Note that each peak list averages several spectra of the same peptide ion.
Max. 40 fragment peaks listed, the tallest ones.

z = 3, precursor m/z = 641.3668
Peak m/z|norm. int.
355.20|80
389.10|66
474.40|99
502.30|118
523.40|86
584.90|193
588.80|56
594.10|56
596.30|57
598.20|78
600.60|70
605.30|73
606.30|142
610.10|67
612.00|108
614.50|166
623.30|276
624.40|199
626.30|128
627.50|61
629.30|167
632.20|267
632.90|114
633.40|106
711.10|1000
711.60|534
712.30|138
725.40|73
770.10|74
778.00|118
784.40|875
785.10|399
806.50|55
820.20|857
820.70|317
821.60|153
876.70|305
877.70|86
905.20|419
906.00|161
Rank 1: IGLAFPTITNALLQHGQK
Estimated confidence: 90%
PTMs: none | Elemental formula: C88H144N24O24 | Share of listed intensity explained: 50% | Backbone bonds with an ion: 6 of 17 | From protein: DeSI-like protein sdu1 (sdu1, Q8X1T0)
Annotation:
* 355.20 = b4
* 474.40 = y13^3+ or a5
* 502.30 = b5
* 523.40 = y14^3+
* 584.90 = y16^3+
* 612.00 = y11^2+
* 711.10 = y13^2+
* 784.40 = y14^2+
* 806.50 = y7-17
* 820.20 = y15^2+
* 876.70 = y16^2+
* 905.20 = y17^2+

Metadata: Organism(s): Schizosaccharomyces pombe. Ions fragmented via CID. Fragment masses are of low resolution, good to about 0.5 m/z.